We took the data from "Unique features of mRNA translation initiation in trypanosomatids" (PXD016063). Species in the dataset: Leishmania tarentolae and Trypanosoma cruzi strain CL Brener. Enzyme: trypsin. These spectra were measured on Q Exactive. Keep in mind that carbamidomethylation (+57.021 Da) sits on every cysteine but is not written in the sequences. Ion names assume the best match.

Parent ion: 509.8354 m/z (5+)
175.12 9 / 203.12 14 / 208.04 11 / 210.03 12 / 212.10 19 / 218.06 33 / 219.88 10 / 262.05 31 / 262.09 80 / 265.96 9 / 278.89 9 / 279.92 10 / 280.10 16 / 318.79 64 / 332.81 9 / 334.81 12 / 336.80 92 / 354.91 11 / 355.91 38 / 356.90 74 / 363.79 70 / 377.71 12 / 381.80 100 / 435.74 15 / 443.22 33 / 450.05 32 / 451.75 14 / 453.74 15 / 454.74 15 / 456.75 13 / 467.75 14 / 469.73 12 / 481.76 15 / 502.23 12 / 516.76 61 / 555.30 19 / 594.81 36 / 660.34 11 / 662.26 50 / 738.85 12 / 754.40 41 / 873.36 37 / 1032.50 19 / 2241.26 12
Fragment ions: 175.12 is y1 | 377.71 is y6^2 | 443.22 is y7^2 | 502.23 is b4 | 516.76 is y8^2 | 555.30 is y4 | 594.81 is y10^2 | 662.26 is b5 | 738.85 is y13^2 | 754.40 is y6 | 873.36 is b7 | 1032.50 is y8
Match: TRDECPNPVCGAGVFMAQHKDR 90%
Modifications: only the fixed ones
Monoisotopic mass: 2544.1420 Da
Error: -0.6 ppm
Explained intensity: 28%
Bond coverage: 10 of 21
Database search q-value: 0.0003